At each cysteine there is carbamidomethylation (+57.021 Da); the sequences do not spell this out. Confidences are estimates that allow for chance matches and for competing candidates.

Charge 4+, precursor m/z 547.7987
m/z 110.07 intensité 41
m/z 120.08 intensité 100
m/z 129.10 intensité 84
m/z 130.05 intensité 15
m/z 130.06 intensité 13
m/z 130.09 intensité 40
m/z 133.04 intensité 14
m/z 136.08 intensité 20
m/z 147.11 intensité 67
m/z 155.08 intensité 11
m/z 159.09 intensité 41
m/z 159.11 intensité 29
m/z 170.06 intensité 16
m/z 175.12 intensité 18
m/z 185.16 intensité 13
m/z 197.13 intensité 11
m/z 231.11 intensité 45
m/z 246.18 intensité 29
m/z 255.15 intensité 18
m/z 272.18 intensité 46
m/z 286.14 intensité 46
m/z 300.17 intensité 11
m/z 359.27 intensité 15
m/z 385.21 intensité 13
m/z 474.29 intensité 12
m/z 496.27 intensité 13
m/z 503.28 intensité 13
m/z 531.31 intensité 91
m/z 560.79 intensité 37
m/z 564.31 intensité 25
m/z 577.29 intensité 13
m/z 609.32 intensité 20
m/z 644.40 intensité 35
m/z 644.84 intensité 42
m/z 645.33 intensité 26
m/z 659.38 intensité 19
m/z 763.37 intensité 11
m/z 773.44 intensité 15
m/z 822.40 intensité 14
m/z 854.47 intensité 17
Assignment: RLEAELAAHEPAIQGVLDAGK - highly likely, 90%
PTMs: none; Formula: C95H158N28O31; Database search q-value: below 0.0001; Protein match: Spectrin alpha chain, non-erythrocytic 1 (SPTAN1, G1T346); Position in protein: 1856-1876; Organism: Oryctolagus cuniculus; Stretches of unproven order: R1-A8, I13-Q14, G15-V16, L17-G20
Fragment assignments: 110.07: imm(H); 129.10: y1-H2O; 130.09: y1-NH3; 147.11: y1; 385.21: y8-H2O++; 496.27: b9++; 503.28: y5; 560.79: b10++; 609.32: b11++; 644.84: b12++; 659.38: y7; 854.47: b8

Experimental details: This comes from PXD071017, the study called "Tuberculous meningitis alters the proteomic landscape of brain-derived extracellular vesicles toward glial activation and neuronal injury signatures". Derived from Oryctolagus cuniculus. Recorded for this sample: material: brain-derived extracellular vesicles. The digestion used trypsin. Mass spectrometer: Orbitrap Exploris 240.